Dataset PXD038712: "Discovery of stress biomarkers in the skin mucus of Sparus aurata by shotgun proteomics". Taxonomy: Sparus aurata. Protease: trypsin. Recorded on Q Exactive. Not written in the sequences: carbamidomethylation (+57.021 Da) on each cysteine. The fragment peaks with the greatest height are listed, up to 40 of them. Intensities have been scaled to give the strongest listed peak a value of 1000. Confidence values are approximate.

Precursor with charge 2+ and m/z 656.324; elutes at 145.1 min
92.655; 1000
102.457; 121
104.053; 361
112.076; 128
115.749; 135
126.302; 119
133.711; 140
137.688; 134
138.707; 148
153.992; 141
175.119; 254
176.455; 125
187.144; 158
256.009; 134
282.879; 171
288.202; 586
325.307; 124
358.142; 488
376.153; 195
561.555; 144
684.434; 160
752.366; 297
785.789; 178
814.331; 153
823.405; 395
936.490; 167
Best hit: [Acetyl]-TMTLAYWDIR, probability 99%
Elemental formula: C60H90N14O17S
Bonds covered: 5 of 9
Organism: Sparus aurata
Neutral mass: 1310.633 Da
Fragment annotation: {"immonium M": 104.053, "y1": 175.119, "y2": 288.202, "b3-H2O": 358.142, "b3": 376.153, "y5": 752.366, "y6": 823.405, "y7": 936.490}